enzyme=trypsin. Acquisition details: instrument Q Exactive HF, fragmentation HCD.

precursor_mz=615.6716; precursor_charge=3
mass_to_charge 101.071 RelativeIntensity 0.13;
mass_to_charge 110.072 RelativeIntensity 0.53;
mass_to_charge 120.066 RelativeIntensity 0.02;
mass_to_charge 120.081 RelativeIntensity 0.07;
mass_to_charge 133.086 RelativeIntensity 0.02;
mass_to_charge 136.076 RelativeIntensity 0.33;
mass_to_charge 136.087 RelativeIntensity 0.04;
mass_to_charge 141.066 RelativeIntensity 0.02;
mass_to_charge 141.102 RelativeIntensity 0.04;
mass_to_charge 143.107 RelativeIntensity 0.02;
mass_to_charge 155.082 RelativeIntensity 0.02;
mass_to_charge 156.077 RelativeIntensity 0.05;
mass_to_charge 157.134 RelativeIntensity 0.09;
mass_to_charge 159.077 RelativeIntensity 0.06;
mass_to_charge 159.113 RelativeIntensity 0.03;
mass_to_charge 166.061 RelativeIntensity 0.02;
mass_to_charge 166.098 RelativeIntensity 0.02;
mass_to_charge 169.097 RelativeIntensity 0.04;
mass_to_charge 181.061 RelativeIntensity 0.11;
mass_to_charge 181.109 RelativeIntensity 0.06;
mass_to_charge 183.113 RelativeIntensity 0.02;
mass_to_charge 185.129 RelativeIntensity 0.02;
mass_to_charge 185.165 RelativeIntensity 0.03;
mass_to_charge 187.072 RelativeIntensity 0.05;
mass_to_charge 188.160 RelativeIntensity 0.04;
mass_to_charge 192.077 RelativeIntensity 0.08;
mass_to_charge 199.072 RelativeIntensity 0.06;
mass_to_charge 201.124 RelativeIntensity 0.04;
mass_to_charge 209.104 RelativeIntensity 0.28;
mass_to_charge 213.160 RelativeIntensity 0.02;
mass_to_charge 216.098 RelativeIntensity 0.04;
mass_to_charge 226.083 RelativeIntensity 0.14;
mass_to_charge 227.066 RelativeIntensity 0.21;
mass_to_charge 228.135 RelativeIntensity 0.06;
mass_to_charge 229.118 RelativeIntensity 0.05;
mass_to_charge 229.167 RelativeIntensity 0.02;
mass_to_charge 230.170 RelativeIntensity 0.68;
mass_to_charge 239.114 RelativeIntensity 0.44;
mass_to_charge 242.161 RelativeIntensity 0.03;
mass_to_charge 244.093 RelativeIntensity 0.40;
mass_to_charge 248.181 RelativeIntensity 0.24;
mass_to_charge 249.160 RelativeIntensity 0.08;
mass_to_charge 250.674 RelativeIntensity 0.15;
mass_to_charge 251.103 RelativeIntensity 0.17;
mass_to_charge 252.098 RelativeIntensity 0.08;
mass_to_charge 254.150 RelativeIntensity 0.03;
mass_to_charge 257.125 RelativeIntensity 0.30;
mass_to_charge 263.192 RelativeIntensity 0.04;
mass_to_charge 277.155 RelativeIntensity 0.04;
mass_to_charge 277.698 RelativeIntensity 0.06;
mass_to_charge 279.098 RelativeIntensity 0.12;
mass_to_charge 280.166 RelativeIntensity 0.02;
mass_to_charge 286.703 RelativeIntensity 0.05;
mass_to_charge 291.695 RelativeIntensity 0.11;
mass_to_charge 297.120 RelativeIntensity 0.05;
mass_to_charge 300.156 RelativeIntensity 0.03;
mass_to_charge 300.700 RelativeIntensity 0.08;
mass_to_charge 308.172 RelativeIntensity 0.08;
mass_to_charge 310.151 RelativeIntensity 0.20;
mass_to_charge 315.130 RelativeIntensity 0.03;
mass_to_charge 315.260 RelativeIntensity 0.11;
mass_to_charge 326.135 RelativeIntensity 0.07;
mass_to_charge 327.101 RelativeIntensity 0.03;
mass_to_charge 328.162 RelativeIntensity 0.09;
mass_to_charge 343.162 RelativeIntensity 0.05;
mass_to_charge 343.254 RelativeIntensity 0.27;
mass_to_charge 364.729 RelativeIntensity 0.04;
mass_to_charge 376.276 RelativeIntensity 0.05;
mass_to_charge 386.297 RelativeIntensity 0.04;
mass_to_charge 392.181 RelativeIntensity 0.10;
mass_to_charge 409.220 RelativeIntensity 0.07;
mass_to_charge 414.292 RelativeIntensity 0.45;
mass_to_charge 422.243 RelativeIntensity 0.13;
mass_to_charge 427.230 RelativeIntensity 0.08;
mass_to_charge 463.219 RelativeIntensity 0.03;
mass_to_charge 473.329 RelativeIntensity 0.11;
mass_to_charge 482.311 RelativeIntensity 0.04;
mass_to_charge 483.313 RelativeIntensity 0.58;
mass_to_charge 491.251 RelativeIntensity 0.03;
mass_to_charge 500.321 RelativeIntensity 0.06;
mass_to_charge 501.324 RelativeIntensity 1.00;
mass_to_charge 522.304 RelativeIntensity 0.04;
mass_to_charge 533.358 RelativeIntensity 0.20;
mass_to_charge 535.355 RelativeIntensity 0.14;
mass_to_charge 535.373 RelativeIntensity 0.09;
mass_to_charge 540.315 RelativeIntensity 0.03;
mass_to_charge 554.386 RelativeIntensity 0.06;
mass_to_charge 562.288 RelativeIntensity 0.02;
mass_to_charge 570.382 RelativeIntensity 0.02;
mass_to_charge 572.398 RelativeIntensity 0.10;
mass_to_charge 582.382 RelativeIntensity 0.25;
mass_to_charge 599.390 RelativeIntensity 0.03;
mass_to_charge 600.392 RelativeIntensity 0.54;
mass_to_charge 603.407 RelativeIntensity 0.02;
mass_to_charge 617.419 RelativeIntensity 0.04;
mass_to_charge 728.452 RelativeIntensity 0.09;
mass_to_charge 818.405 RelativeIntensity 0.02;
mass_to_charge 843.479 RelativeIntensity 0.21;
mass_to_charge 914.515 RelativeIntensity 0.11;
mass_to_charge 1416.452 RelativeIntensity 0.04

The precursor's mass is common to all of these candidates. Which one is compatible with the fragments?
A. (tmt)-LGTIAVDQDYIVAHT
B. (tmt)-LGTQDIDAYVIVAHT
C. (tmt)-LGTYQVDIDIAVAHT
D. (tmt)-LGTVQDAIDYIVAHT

(tmt)-LGTVQDAIDYIVAHT, listed as D. The number of matched b and y ions is 8 for A, 7 for B, 6 for C and 12 for D.

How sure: 0.99
Interpreted peaks: 101.071 -> imm Q, 110.072 -> imm H, 120.066 -> y1+, 136.076 -> imm Y, 141.066 -> int. GT-H2O, 157.134 -> int. AI-CO, 159.077 -> int. GT, 181.109 -> int. AH-CO, 183.113 -> int. TV-H2O, 185.129 -> int. AI, 185.165 -> int. IV-CO, 187.072 -> int. DA, 201.124 -> int. TV, 209.104 -> int. AH, 213.160 -> int. IV, 216.098 -> int. QD-CO, 228.135 -> int. VQ, 229.118 -> int. ID, 230.170 -> tag ion, 239.114 -> y2-H2O+, 244.093 -> int. QD, 249.160 -> int. YI-CO, 251.103 -> int. DY-CO, 257.125 -> y2+, 277.155 -> int. YI, 279.098 -> int. DY, 300.156 -> int. DAI, 308.172 -> int. VAH, 310.151 -> y3-H2O+, 315.130 -> int. QDA, 315.260 -> a1+, 328.162 -> y3+, 343.162 -> int. VQD, 343.254 -> b1+, 392.181 -> int. IDY, 409.220 -> y4-H2O+, 427.230 -> y4+, 463.219 -> int. AIDY, 473.329 -> a3+, 483.313 -> b3-H2O+, 491.251 -> int. DYIV, 501.324 -> b3+, 522.304 -> y5-H2O+, 540.315 -> y5+, 572.398 -> a4+, 582.382 -> b4-H2O+, 600.392 -> b4+, 728.452 -> b5+, 818.405 -> y7+, 843.479 -> b6+, 914.515 -> b7+